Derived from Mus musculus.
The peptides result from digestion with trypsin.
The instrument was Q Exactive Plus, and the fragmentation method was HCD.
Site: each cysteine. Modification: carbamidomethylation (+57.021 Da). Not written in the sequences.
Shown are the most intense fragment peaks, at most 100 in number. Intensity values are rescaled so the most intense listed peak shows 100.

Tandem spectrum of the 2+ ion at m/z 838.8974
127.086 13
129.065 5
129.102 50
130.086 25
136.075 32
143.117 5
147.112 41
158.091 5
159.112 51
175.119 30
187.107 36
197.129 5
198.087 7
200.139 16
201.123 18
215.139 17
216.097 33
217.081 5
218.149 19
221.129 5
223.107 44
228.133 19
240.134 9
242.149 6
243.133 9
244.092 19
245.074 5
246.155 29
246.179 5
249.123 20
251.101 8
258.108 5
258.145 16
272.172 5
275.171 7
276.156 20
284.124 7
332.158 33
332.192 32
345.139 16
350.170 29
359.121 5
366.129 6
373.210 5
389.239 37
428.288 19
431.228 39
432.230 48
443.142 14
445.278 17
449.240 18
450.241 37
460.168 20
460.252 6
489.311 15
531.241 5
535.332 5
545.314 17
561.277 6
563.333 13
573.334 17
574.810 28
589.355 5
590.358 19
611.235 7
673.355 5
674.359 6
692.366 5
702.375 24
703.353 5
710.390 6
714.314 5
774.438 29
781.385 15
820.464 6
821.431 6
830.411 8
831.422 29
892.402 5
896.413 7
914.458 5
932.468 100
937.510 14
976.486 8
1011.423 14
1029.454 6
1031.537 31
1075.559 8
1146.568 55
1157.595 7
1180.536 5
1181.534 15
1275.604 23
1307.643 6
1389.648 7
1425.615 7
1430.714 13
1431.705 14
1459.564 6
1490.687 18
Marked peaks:
ion	m/z
y9+	932.468
y11+	1146.568
a2+	159.112
y1-H2O+	129.102
y1+	147.112
b2+	187.107
y4+	332.192
y10+	1031.537
y8+	831.422
y1-NH3+	130.086
y7+	702.375
y12+	1275.604
int. TNED	460.168
y2+	218.149
int. LGG	228.133
y14+	1490.687
y2-NH3+	201.123
y5+	445.278
y6+	573.334
int. TNE	345.139
y3-NH3+	258.145
y2-H2O+	200.139
y3+	275.171
y13+	1389.648
int. NED	359.121
y9-H2O+	914.458
b5+	531.241
Possible peptides:
1. SVTNEDVTQ(deam)EQLGGAK [98%]
Molecular formula: C68H113N19O30; Intensity explained: 41%; Bonds covered: 14 of 15; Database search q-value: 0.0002; Protein: Propionyl-CoA carboxylase beta chain, mitochondrial (Pccb, Q99MN9); Protein positions: 235-250; Taxon: Mus musculus; Neutral mass: 1675.780 Da